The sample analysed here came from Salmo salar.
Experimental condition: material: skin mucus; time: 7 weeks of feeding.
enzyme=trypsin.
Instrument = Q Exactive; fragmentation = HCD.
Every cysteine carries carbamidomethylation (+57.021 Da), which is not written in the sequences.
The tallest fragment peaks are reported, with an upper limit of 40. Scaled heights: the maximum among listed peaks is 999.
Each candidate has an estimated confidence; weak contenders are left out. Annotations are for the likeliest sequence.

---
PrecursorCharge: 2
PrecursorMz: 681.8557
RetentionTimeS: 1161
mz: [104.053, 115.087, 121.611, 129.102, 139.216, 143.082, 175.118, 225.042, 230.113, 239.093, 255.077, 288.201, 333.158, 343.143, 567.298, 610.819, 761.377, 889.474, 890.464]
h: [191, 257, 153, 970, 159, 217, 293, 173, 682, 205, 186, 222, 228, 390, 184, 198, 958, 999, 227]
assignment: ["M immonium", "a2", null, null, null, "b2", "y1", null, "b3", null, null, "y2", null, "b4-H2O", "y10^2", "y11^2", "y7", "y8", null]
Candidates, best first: {"AASMLKAEGSEIR": "99%"}
PTMs: none
Molecular formula: C56H99N17O20S
Monoisotopic mass: 1361.6973 Da
Matched intensity: 67%
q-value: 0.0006
Order taken from the database: M4-L5, A7-E11